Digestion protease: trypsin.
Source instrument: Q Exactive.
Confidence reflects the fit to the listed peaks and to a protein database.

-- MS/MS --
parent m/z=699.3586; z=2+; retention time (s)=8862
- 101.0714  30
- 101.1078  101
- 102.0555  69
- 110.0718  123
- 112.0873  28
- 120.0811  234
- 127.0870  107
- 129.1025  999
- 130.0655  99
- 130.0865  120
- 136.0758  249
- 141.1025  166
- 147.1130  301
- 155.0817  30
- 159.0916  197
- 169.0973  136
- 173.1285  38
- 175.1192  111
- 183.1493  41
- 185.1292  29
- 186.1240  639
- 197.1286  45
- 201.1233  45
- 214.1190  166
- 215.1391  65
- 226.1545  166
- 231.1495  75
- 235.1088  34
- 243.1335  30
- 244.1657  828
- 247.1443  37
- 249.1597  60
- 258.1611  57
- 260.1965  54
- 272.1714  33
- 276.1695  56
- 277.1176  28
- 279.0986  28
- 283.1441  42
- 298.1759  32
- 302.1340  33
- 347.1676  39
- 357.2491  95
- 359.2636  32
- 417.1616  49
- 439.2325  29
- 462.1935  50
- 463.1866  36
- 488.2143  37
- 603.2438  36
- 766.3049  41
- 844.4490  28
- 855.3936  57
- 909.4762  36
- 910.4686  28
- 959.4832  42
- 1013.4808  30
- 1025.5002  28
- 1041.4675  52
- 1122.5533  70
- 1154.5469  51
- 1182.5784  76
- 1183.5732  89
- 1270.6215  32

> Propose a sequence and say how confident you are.
KFYDTEAWLPK, probability 99%

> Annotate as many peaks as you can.
101.1078 a1+ | 102.0555 immonium E | 120.0811 immonium F | 129.1025 y1-H2O+ | 130.0865 y1-NH3+ | 136.0758 immonium Y | 147.1130 y1+ | 159.0916 immonium W | 226.1545 y2-H2O+ | 244.1657 y2+ | 258.1611 b2-H2O+ | 276.1695 b2+ | 302.1340 int TEA | 357.2491 y3+ | 417.1616 int DTEA | 439.2325 b3+ | 488.2143 int TEAW | 844.4490 y7+ | 855.3936 b7+ | 959.4832 y8+ | 1041.4675 b8+ | 1122.5533 y9+ | 1154.5469 b9+

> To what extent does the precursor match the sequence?
The mass error is 0.0 ppm, as the calculated m/z is 699.3586.

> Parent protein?
ABC transporter, substrate-binding protein, family 7 (L490_2801, A0ABR4RL34), residues 233 to 243.

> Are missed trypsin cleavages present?
It contains 1, located after K1.

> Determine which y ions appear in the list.
y1, y2, y3, y7, y8 and y9.